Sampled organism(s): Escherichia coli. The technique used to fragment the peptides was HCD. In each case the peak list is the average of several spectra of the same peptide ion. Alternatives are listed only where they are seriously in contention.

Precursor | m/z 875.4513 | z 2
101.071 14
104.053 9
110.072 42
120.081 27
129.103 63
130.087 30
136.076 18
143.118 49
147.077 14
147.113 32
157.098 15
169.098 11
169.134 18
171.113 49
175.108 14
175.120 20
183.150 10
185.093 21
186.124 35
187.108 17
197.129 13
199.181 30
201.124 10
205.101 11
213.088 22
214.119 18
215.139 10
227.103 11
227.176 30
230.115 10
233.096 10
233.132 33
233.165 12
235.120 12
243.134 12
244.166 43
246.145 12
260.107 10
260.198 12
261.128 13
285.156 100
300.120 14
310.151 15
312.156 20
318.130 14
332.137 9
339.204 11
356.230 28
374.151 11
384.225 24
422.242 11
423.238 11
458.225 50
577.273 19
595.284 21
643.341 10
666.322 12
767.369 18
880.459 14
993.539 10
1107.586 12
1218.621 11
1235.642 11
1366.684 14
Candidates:
1) GLNVMQNLLTAHPDVQ [high]
PTMs: none; Matched intensity: 45%; Protein: Ribose import binding protein RbsB (rbsB, P02925); Residues: 194-209; Organism: Escherichia coli
Peak annotations:
m/z 101.071: Imm-Q
m/z 104.053: Imm-M
m/z 110.072: Imm-H
m/z 143.118: a2
m/z 147.077: y1
m/z 171.113: b2
m/z 246.145: y2
m/z 285.156: b3
m/z 310.151: int TAH
m/z 312.156: int PDV
m/z 356.230: a4
m/z 374.151: int MQN
m/z 384.225: b4
m/z 423.238: int LTAH
m/z 458.225: y4
m/z 577.273: y5-H2O
m/z 595.284: y5
m/z 666.322: y6
m/z 767.369: y7
m/z 880.459: y8
m/z 993.539: y9
m/z 1107.586: y10
m/z 1218.621: y11-NH3
m/z 1235.642: y11
m/z 1366.684: y12